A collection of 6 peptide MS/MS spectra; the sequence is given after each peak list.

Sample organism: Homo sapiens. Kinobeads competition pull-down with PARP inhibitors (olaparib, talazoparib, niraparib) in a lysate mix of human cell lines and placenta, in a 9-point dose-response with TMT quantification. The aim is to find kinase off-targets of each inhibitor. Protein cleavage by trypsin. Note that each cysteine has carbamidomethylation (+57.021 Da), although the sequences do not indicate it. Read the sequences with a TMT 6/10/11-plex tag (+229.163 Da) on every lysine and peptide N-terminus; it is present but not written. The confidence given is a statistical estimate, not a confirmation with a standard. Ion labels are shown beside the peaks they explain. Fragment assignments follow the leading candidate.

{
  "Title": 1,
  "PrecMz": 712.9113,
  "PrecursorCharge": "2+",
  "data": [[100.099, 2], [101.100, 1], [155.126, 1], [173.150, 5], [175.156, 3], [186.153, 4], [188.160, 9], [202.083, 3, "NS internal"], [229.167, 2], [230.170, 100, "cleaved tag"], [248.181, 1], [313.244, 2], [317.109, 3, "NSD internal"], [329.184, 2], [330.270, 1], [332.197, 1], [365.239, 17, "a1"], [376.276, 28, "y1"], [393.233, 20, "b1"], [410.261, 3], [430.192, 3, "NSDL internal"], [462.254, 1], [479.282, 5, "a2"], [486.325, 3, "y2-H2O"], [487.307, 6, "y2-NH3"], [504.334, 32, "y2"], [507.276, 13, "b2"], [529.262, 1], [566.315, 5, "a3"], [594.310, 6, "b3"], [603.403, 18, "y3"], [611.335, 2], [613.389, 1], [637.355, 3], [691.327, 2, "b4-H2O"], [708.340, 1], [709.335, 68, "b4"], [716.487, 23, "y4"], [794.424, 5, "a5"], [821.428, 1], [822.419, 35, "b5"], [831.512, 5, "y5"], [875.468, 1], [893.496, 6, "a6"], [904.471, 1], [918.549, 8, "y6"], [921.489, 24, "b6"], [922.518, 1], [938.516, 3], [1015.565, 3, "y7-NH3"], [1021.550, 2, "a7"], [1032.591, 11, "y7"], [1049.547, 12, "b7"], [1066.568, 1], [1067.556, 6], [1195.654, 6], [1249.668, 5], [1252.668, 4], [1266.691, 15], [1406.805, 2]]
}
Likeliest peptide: YNSDLVQK
Certainty: confident
Formula: C58[13C]8H107N13[15N]2O19
Precursor mass error: +0.3 ppm
Backbone bonds with an ion: 7 of 7
Species: Homo sapiens
Precursor neutral mass: 1423.808 Da

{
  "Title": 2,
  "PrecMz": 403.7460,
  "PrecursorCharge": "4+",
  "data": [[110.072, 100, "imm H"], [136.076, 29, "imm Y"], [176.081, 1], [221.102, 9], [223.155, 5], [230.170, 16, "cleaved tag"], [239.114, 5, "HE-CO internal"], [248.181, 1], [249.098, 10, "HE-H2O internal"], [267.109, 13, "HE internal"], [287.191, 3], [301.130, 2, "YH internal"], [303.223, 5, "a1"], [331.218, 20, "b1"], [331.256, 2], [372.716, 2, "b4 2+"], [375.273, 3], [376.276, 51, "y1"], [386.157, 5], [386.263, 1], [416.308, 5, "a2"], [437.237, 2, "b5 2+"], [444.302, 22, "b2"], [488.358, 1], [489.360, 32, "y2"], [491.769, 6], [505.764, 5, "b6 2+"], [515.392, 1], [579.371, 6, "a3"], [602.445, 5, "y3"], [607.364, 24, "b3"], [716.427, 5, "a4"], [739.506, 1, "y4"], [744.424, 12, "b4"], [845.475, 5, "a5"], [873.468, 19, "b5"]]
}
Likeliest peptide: TLYHEHIIK
Certainty: confident
Formula: C70[13C]8H124N16[15N]2O18
Precursor mass error: -0.1 ppm
Backbone bonds with an ion: 8 of 8
Species: Homo sapiens
Precursor neutral mass: 1610.955 Da

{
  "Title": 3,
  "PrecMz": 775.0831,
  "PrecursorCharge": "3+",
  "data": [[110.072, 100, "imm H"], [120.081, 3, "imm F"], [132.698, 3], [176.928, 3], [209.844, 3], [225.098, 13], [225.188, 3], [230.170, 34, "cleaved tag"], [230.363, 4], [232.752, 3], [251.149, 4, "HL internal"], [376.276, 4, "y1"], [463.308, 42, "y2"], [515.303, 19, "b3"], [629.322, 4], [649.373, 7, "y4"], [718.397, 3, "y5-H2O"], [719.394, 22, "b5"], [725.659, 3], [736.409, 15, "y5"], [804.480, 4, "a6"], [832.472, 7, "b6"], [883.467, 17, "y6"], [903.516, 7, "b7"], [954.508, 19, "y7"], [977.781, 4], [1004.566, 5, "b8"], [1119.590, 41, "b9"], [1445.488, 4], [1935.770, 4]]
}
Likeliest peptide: IGDFGLATDHLAFSADSK
Certainty: confident
Formula: C99[13C]8H165N23[15N]2O32
Precursor mass error: +0.6 ppm
Backbone bonds with an ion: 12 of 17
Species: Homo sapiens
Precursor neutral mass: 2322.227 Da

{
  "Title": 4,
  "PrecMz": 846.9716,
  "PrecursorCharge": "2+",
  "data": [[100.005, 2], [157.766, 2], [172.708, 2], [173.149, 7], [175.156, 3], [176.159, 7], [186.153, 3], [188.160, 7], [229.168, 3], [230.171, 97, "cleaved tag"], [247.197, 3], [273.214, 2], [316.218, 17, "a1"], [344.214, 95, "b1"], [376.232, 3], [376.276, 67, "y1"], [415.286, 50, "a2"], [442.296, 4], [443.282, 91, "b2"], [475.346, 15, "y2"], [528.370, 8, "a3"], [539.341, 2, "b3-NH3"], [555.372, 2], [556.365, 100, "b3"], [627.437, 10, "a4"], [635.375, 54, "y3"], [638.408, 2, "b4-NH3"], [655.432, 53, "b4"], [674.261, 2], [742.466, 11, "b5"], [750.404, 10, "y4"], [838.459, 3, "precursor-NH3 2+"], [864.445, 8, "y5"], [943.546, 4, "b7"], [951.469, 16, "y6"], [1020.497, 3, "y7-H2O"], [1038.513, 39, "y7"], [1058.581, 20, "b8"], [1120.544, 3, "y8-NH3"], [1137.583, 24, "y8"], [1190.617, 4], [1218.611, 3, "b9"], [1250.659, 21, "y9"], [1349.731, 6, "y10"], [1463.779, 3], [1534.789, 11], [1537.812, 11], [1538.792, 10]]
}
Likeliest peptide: NVLVSSNDCVK
Certainty: confident
Formula: C66[13C]8H127N17[15N]2O23S
Precursor mass error: +0.3 ppm
Backbone bonds with an ion: 10 of 10
Species: Homo sapiens
Precursor neutral mass: 1691.929 Da

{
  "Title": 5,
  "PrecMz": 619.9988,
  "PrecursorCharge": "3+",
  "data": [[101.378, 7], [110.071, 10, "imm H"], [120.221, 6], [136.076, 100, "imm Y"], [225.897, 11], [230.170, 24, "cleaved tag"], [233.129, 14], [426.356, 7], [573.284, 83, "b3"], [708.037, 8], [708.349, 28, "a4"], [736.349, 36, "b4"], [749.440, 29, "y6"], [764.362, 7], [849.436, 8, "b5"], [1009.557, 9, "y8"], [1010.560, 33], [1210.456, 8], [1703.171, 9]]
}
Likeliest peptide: DNNYLPYPIHQVR
Certainty: fairly confident
Formula: C82[13C]4H129N22[15N]O23
Precursor mass error: +0.5 ppm
Backbone bonds with an ion: 4 of 12
Species: Homo sapiens
Precursor neutral mass: 1856.975 Da

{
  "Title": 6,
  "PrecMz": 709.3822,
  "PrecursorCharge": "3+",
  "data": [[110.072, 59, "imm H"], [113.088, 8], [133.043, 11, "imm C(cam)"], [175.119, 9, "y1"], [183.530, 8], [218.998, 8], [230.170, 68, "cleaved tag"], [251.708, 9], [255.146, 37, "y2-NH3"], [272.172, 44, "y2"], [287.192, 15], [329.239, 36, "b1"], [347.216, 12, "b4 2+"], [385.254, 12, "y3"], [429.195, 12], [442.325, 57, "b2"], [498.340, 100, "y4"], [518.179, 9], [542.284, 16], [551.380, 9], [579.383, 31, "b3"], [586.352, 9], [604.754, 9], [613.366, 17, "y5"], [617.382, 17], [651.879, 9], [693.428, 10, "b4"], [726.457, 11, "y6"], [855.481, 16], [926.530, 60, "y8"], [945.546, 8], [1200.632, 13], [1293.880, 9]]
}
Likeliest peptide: VIHNSM(+15.99)CIAEIDLIPR
Certainty: confident
Formula: C89[13C]4H157N24[15N]O27S2
Precursor mass error: +1.0 ppm
Backbone bonds with an ion: 11 of 15
Species: Homo sapiens
Precursor neutral mass: 2125.125 Da